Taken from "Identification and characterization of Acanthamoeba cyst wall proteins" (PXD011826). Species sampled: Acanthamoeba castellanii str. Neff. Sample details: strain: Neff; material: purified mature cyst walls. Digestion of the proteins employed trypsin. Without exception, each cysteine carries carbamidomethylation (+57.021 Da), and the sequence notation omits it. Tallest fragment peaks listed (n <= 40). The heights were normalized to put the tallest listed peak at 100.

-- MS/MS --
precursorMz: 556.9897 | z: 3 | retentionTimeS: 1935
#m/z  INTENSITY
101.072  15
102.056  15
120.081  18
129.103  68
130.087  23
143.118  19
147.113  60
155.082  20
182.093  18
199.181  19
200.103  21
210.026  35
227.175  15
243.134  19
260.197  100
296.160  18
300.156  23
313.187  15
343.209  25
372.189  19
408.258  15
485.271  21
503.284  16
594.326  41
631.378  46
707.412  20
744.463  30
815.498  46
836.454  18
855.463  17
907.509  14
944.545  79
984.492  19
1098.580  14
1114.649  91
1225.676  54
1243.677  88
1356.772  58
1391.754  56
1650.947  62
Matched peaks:
147.113 y1 +K
260.197 y2 +I
503.284 y4 +QD
631.378 y5 +K
744.463 y6 +I
815.498 y7 +A
408.258 y7++
944.545 y8 +E
1114.649 y10 +GI
1356.772 y12 +LE
200.103 b2 +QA
313.187 b3 +L
129.103 y1-H2O
130.087 y1-NH3
485.271 y4-H2O
1225.676 y11-H2O
182.093 b2-H2O
296.160 b3-NH3
594.326 b6-H2O
707.412 b7-H2O
836.454 b8-H2O
1391.754 b13-H2O
101.072 a1
199.181 int. LL-CO
227.175 int. LL
243.134 int. LE
300.156 int. LEG
372.189 int. KQD
102.056 imm E
Candidates, best first:
- QALLEGIEAIKQDIK - 99%
Mods: none; Elemental formula: C74H129N19O24; Calculated mass: 1667.9458 Da; Error: +0.9 ppm; Backbone bonds with an ion: 10 of 14; Protein match: aspartate--tRNA ligase (ACA1_062480, L8GWY1); Residues whose order the peaks leave open: Q1-A2, L4-E5, G6-I7, Q12-D13